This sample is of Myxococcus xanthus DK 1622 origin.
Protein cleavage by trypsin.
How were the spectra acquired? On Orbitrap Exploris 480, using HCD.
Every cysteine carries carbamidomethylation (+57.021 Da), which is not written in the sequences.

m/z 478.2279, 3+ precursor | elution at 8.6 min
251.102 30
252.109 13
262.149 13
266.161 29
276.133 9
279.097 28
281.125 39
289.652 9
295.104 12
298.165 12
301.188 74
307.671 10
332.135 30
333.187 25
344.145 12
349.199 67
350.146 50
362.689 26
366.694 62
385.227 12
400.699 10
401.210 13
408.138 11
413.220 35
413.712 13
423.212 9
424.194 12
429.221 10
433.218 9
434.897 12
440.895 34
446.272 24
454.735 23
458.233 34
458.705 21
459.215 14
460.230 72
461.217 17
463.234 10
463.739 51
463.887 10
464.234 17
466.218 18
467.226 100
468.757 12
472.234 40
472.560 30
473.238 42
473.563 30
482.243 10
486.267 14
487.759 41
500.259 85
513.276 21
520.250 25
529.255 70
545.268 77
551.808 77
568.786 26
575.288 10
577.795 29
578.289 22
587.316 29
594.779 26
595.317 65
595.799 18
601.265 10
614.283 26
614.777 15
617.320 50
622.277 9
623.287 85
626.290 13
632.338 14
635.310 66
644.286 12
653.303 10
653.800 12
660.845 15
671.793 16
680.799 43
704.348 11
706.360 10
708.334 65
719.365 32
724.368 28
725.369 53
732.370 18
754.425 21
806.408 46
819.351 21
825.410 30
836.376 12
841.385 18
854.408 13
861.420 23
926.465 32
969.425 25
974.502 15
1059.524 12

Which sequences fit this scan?
YDEVTTHTGQPGK
How sure: very strong

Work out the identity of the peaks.
251.102,a2
279.097,b2
301.188,y3
344.145,internal-DEV
362.689,y7++
408.138,b3
413.220,y8++
424.194,internal-HTGQ
454.735,y9-H2O++
463.739,y9++
472.560,parent-NH3+++
486.267,y5
513.276,y10++
568.786,y11-H2O++
577.795,y11++
587.316,y6
626.290,y12-H2O++
635.310,y12++
706.360,y7-H2O
724.368,y7
825.410,y8
926.465,y9

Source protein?
Phosphatidylserine decarboxylase proenzyme (psd, Q1D614), residues 212 to 224.